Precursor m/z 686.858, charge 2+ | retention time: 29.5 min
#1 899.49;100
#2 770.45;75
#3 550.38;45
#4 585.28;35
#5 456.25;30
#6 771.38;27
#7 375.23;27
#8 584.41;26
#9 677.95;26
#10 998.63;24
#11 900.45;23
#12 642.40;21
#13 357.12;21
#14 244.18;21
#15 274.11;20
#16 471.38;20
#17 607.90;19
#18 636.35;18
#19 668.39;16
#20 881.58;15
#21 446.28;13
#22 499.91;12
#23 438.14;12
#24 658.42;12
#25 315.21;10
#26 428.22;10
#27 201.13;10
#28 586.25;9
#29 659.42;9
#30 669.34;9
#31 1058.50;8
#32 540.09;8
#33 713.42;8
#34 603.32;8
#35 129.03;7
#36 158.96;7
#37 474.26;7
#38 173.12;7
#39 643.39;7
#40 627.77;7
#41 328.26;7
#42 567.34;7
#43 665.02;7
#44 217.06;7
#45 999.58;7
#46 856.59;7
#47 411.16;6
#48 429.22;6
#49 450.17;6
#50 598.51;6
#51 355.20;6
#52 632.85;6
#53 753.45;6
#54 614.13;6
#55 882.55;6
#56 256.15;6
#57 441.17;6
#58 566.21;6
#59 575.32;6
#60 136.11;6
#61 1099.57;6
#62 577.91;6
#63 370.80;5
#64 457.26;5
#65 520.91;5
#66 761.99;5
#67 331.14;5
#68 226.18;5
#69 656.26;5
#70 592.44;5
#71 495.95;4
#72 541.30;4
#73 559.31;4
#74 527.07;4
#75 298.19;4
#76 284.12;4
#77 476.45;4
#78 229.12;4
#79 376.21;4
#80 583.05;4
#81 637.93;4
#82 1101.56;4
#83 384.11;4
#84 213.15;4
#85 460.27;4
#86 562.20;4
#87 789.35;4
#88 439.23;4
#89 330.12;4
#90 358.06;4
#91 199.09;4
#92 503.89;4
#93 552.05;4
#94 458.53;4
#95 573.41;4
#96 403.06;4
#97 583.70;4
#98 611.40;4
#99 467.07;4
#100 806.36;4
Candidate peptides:
1. TGDTVEGEIRAPK (confidence 99%)
Modified residues: none | Chemical formula: C57H97N17O22 | Backbone bonds with an ion: 11 of 12 | Neutral mass: 1371.701 Da | Residues the ladder does not order: P12-K13
Fragment ions: {"226.18": "y2-H2O", "244.18": "y2", "256.15": "b3-H2O", "274.11": "b3", "298.19": "y3-NH3", "315.21": "y3", "357.12": "b4-H2O", "358.06": "b4-H2O iso1", "375.23": "b4", "376.21": "b4 iso1", "446.28": "a5", "456.25": "b5-H2O", "457.26": "b5-H2O iso1", "471.38": "y4", "474.26": "b5", "499.91": "y9++", "550.38": "y10++", "567.34": "y5-NH3", "575.32": "a6", "584.41": "y5", "585.28": "b6-H2O", "586.25": "b6-H2O iso1", "603.32": "b6", "607.90": "y11++", "636.35": "y12++", "677.95": "precursor-H2O++", "713.42": "y6", "753.45": "y7-NH3", "770.45": "y7", "771.38": "y7 iso1", "789.35": "b8", "881.58": "y8-H2O", "899.49": "y8", "900.45": "y8 iso1", "998.63": "y9", "999.58": "y9 iso1", "1058.50": "b10", "1099.57": "y10", "1101.56": "a11"}

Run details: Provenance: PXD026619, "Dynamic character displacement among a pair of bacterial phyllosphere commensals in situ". Species listed for the study: Rhizobium sp. Leaf68 and Sphingomonas sp. Leaf257. Digested with trypsin. The peptide ions were fragmented by HCD; the mass spectrometer was Orbitrap Fusion. Fragments were measured at unit resolution, so match them within 0.5 m/z.